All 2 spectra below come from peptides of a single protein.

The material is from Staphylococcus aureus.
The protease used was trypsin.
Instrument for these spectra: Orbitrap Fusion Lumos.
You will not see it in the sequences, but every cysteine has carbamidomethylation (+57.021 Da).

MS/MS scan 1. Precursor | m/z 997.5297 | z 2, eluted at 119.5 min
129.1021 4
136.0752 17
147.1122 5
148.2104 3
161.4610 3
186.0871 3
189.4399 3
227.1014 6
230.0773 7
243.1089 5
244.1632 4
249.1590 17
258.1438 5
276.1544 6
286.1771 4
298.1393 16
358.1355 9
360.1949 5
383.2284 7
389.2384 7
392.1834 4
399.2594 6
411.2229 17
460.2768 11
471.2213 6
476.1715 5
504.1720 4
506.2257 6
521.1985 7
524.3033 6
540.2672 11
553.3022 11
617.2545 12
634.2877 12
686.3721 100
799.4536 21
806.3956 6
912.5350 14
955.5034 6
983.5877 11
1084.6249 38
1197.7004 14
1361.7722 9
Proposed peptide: YLDNQYLTAIIPEAIEK - 99%
Assigned peaks: 686.3721 = y(6) | 1084.6249 = y(10) | 799.4536 = y(7) | 411.2229 = int(IPEA) | 136.0752 = immonium Y | 249.1590 = a(2) | 298.1393 = int(PEA) | 912.5350 = y(8) | 1197.7004 = y(11) | 617.2545 = b(5)-NH3 | 634.2877 = b(5) | 460.2768 = y(4) | 540.2672 = int(PEAIE) | 983.5877 = y(9) | 358.1355 = int(DNQ) | 389.2384 = y(3) | 521.1985 = int(DNQY) | 230.0773 = int(DN) | 506.2257 = b(4) | 399.2594 = int(LTAI) | 276.1544 = y(2) | 227.1014 = int(PE) | 471.2213 = int(LDNQ) | 147.1122 = y(1) | 258.1438 = y(2)-H2O | 243.1089 = int(NQ) | 392.1834 = b(3) | 286.1771 = int(LTA) | 129.1021 = y(1)-H2O

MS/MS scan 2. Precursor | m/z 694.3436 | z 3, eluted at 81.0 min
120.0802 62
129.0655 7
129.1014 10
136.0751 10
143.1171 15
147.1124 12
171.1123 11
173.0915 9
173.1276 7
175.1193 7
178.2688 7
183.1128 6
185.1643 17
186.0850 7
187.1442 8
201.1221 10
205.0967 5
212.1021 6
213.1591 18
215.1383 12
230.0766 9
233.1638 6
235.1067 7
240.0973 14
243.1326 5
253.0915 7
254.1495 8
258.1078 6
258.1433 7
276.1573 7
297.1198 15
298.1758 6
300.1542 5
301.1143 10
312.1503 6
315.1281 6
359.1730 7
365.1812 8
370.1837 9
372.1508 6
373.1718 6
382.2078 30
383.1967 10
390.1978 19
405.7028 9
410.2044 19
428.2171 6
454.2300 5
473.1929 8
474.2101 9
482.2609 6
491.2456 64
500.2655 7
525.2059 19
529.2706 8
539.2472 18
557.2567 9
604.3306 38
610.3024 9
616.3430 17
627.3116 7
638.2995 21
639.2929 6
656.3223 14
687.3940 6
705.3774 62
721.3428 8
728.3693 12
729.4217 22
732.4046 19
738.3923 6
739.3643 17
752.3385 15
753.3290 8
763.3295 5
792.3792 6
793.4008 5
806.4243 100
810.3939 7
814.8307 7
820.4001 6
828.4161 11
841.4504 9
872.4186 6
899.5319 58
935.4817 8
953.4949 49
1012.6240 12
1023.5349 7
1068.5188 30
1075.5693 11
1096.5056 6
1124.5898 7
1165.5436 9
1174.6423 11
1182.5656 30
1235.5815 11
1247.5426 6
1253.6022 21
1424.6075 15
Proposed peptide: EQGIEVTAANDFTTITNEK - 90%
Assigned peaks: 806.4243 = y(7) | 491.2456 = y(4) | 120.0802 = immonium F | 705.3774 = y(6) | 953.4949 = y(8) | 604.3306 = y(5) | 1182.5656 = y(10) | 1068.5188 = y(9) | 1253.6022 = y(11) | 390.1978 = y(3) | 410.2044 = b(4)-H2O | 539.2472 = b(5)-H2O | 739.3643 = b(7)-H2O | 297.1198 = b(3)-H2O | 143.1171 = int(GI-CO) | 656.3223 = b(6) | 240.0973 = b(2)-H2O | 215.1383 = int(TI) | 147.1124 = y(1) | 171.1123 = int(GI) | 828.4161 = b(8) | 1235.5815 = y(11)-H2O | 301.1143 = int(AND) | 129.1014 = y(1)-H2O | 201.1221 = int(VT) | 173.0915 = int(TA) | 230.0766 = int(ND) | 1165.5436 = y(10)-NH3 | 557.2567 = b(5) | 935.4817 = y(8)-H2O | 187.1442 = int(TI-CO) | 258.1433 = y(2)-H2O | 276.1573 = y(2) | 810.3939 = b(8)-H2O | 627.3116 = y(11)++ | 173.1276 = int(VT-CO) | 183.1128 = int(VT-H2O) | 372.1508 = int(AAND) | 315.1281 = b(3) | 428.2171 = b(4) | 373.1718 = y(3)-NH3 | 258.1078 = b(2) | 639.2929 = b(6)-NH3 | 300.1542 = int(GIE) | 243.1326 = int(IE)

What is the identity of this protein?
Arginine--tRNA ligase (argS, Q932F6).

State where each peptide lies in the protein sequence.
YLDNQYLTAIIPEAIEK (92-108), EQGIEVTAANDFTTITNEK (451-469).

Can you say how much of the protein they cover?
The covered part amounts to 36 of 553 residues (7%).